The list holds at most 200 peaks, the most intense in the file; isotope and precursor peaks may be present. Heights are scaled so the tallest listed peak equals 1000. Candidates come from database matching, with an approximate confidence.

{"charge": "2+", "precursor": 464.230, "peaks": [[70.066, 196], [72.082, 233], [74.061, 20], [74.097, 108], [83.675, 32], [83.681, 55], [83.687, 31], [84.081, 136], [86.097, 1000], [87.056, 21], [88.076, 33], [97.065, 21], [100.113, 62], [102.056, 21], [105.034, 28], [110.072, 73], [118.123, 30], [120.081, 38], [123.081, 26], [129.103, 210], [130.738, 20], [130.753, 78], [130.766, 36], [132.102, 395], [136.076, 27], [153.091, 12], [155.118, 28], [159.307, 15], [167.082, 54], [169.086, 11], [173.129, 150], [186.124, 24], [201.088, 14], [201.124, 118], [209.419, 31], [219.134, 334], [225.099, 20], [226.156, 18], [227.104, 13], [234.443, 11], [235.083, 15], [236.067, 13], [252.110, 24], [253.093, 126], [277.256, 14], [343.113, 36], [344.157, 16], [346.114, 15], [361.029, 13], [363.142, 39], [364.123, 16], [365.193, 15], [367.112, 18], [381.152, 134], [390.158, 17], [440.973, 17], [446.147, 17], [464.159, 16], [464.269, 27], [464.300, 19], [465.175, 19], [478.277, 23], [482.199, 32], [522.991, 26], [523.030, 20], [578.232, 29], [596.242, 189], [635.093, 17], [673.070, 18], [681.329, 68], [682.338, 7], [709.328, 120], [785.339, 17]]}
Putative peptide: DHQTGGLSI - near certain
Calculated monoisotopic mass: 926.4458 Da; Bond coverage: 6 of 8; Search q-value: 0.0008; Source protein: Ubinuclein-1 (UBN1, Q9NPG3); Protein positions: 626-634; Organism: Homo sapiens; Neutral mass: 926.445 Da; Order taken from the database: D1-H2
What each peak is:
132.102: y1+
219.134: y2+
253.093: b2+
381.152: b3+
482.199: b4+
596.242: b6+
709.328: b7+
201.124: y2-H2O+
235.083: b2-H2O+
363.142: b3-H2O+
364.123: b3-NH3+
578.232: b6-H2O+
225.099: a2+
681.329: a7+
344.157: QTGG internal
74.061: imm(T)
86.097: imm(L/I)
110.072: imm(H)
682.338: a7+ M+1

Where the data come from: Sampled organism(s): Homo sapiens. The sample: material: leukemic blasts; clinical group: acute myeloid leukemia; extract: MHC class I peptides. No digest: the peptides were measured without adding a protease. The spectra were recorded on Q Exactive HF.